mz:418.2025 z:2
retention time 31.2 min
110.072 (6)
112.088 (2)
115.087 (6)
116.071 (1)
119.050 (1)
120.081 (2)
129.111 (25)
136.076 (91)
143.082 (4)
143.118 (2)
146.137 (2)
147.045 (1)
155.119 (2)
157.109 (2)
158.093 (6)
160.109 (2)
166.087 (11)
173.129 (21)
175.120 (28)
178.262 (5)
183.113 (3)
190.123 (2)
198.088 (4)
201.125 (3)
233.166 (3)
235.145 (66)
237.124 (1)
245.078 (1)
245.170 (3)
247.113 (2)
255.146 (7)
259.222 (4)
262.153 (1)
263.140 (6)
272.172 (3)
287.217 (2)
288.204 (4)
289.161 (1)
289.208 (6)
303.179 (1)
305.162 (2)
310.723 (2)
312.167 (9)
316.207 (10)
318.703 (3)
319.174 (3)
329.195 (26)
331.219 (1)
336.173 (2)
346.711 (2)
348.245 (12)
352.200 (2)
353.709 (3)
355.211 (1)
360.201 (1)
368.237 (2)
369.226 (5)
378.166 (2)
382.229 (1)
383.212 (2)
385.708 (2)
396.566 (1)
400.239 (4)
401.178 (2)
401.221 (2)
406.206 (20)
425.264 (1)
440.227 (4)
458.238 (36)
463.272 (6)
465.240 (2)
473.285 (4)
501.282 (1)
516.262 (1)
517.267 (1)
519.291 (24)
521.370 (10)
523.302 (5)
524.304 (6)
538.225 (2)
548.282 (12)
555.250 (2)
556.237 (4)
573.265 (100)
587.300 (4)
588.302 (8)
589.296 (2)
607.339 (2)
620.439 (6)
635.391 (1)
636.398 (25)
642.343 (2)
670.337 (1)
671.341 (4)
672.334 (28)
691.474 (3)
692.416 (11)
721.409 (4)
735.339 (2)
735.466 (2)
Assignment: YVDEGPR
Confidence in the match: 99%
Alternative assignments: nothing close
Modifications: none
Calculated mass: 834.3872 Da
Cleavages seen: 6 of 6
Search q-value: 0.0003
Stretches of unproven order: none
Peak identities: 175.120 -> y1, 272.172 -> y2, 329.195 -> y3, 458.238 -> y4, 573.265 -> y5, 672.334 -> y6, 263.140 -> b2, 378.166 -> b3, 157.109 -> y1-H2O, 158.093 -> y1-NH3, 255.146 -> y2-NH3, 312.167 -> y3-NH3, 440.227 -> y4-H2O, 555.250 -> y5-H2O, 556.237 -> y5-NH3, 235.145 -> a2, 245.078 -> int. DE, 112.088 -> Imm-R-NH3, 136.076 -> Imm-Y

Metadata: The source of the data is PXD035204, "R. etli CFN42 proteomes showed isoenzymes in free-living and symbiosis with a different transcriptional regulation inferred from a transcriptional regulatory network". Derived from Rhizobium etli CFN 42. Conditions of this sample: strain: CFN42; material: bacteroids from root nodules; setting: symbiosis with Phaseolus vulgaris; time: 18 days post-inoculation. Digestion: trypsin. The instrument was LTQ, and the fragmentation method was HCD.